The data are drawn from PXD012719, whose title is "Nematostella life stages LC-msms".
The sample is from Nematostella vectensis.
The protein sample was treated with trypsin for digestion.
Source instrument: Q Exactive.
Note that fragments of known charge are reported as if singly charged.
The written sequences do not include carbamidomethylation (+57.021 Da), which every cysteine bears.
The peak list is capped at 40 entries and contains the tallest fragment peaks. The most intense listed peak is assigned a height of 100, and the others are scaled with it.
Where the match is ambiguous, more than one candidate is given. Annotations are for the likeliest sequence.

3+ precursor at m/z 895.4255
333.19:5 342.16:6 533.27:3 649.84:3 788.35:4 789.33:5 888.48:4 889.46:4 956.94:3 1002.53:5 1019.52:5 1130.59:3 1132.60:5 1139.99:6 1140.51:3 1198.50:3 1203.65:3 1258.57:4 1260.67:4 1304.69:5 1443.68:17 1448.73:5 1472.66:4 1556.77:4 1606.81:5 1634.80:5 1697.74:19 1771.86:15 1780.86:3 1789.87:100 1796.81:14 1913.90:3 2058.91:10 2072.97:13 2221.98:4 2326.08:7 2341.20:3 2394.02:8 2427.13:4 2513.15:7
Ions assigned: y2+ at 333.19, y4+ at 533.27, y14+ at 1443.68, y15+ at 1556.77, y19+ at 2072.97, y22+ at 2326.08, y23+ at 2427.13
Leading candidate: VASTN[-17.0265]GVCDQLIGTGHSDAATIAEWK, doubtful, 35%
Observed mass: 2683.255 Da